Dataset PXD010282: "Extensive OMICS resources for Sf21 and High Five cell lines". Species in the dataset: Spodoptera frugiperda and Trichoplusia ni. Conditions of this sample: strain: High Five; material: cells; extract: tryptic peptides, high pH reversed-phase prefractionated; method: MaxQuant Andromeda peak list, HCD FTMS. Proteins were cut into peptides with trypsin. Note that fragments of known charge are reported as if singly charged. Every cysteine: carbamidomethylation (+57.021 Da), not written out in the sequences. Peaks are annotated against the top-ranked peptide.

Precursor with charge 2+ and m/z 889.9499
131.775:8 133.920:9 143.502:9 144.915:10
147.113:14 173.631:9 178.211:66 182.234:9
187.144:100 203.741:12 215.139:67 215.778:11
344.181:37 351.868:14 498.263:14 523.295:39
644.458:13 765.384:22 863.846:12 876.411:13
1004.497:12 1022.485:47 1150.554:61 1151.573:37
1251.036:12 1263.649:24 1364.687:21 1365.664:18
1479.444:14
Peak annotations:
a2 187.14
b2 215.14
y9 1150.55
y8 1022.49
y4 523.30
b3 344.18
y10 1263.65
y6 765.38
y11 1364.69
b5-H2O 498.26
y1 147.11
y7-NH3 876.41
y8-H2O 1004.50
Best hit: TLEATIQEQNQYNVK
Confidence: 0.99
Chemical formula: C76H123N21O28; Explained intensity: 64%; Bonds covered: 9 of 14; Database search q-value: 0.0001; Protein: Centromere-associated protein E-like isoform X1 (LOC113507252, A0A7E5X0I2); Measured neutral mass: 1777.885 Da; Order not fixed by the main ion series: T1-L2, E8-Q9, N10-Q11, Y12-V14